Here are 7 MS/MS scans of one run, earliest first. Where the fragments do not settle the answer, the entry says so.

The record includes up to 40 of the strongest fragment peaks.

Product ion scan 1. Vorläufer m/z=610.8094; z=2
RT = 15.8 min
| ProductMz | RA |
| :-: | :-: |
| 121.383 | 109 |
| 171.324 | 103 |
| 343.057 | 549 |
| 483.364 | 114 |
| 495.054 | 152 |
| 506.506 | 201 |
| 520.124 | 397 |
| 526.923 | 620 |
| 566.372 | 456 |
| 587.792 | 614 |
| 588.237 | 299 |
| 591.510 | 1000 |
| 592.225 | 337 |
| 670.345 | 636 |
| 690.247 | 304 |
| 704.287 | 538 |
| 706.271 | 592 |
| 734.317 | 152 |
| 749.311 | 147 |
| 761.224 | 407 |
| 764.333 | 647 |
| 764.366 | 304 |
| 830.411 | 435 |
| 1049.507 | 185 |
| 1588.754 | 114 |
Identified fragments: nothing assigned
Proposed sequence: no reliable match

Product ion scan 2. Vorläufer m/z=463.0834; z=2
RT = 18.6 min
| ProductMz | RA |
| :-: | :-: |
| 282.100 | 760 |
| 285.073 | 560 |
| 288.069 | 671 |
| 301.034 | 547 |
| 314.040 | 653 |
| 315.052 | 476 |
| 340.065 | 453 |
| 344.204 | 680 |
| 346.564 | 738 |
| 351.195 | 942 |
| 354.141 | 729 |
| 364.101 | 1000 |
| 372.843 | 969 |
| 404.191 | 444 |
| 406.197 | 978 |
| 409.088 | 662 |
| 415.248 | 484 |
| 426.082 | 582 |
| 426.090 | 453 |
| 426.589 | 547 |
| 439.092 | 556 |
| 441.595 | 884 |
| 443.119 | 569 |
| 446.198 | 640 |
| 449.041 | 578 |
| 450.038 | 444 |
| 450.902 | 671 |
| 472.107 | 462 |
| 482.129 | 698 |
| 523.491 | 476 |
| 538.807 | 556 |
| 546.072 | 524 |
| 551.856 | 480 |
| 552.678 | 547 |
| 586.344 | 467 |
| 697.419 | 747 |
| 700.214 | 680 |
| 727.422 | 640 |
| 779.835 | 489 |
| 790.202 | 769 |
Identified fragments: nothing assigned
Proposed sequence: unassigned

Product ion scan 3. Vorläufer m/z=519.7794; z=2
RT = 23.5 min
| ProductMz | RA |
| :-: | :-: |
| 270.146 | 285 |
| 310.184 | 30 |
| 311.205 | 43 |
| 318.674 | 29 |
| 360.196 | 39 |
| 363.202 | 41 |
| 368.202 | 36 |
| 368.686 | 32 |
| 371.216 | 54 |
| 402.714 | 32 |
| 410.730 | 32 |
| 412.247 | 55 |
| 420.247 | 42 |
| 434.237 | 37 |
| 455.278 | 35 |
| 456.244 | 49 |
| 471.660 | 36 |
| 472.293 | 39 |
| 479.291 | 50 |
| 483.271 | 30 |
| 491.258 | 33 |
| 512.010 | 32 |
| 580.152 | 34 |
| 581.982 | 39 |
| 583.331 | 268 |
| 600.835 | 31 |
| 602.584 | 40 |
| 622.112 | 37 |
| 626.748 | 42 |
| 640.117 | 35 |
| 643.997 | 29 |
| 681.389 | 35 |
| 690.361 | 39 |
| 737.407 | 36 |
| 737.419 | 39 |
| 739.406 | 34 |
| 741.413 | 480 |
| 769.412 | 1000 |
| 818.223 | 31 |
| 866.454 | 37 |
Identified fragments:
270.146 → y3 +PPG
491.258 → y8^2
455.278 → b4
583.331 → b5 +Q
769.412 → b6 +W
866.454 → b7 +P
741.413 → a6
Proposed sequence: GRQLQWPPG (fair, 80%); alternatively other (speculative, 20%)

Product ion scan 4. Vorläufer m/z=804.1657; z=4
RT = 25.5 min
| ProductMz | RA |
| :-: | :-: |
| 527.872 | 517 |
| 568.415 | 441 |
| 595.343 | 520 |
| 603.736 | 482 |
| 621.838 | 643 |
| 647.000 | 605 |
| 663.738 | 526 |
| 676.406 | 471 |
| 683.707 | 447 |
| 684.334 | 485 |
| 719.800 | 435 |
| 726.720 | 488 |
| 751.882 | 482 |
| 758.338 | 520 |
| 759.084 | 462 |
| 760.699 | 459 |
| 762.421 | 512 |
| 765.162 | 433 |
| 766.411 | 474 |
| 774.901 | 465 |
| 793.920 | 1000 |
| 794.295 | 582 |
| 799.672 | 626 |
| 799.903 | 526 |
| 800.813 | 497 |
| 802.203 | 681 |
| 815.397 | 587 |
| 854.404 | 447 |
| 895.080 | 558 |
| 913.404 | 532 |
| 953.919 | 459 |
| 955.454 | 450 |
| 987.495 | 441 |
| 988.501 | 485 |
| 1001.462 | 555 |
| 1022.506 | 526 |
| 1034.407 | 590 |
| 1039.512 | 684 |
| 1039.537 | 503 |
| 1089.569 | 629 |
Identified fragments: nothing assigned
Proposed sequence: not identified

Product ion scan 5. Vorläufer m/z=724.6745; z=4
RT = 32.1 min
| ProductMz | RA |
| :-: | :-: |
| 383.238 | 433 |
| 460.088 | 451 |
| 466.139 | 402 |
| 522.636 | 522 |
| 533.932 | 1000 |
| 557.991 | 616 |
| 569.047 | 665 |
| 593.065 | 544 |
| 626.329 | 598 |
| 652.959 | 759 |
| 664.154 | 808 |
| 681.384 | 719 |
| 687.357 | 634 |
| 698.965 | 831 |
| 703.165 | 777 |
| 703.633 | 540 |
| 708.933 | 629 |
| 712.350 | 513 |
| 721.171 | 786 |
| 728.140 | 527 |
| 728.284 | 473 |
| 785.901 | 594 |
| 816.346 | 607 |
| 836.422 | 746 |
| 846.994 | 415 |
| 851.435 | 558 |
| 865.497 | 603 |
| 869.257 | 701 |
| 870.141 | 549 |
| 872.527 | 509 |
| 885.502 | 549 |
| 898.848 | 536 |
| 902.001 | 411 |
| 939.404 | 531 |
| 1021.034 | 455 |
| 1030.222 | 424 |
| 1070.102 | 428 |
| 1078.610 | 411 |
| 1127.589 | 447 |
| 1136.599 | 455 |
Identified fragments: nothing assigned
Proposed sequence: no reliable match

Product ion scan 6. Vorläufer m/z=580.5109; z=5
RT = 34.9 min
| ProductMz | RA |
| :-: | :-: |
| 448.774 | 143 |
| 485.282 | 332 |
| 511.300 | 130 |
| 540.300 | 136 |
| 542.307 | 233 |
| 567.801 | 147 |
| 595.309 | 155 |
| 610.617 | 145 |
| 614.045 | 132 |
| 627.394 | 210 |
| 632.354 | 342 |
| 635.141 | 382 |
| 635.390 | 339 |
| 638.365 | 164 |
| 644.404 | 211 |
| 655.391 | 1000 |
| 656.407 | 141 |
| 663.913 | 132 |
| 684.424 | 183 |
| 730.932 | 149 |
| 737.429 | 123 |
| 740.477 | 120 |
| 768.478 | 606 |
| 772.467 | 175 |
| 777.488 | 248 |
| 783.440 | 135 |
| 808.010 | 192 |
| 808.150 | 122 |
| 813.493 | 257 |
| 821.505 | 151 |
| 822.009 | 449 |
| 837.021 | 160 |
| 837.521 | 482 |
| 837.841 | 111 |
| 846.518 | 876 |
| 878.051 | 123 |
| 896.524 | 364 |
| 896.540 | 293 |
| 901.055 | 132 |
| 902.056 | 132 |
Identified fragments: nothing assigned
Proposed sequence: unknown

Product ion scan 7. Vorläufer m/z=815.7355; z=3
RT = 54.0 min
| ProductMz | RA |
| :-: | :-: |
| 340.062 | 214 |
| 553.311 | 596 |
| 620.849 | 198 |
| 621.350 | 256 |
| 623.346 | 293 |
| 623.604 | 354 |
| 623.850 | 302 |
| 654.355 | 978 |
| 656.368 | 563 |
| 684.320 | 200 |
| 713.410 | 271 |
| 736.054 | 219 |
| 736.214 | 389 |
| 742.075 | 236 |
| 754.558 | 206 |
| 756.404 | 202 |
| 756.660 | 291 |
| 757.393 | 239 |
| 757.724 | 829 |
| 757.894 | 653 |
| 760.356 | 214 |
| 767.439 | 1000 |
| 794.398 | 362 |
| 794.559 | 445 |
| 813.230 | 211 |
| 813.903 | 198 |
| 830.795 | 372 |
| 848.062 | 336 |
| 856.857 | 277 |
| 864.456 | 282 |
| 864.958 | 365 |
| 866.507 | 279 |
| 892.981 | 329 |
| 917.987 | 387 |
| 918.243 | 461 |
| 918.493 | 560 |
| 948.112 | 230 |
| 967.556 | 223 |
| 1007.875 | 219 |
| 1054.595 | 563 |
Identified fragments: nothing assigned
Proposed sequence: no reliable match

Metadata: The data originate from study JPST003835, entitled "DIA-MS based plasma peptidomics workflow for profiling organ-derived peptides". Biological source: Mus musculus. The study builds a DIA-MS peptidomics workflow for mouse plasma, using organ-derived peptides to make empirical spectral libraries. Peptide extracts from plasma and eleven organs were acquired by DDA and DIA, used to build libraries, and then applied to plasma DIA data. Recorded for this sample: material: liver; extract: endogenous peptide extract. Protease treatment was omitted before the peptides were measured. Measured on timsTOF HT.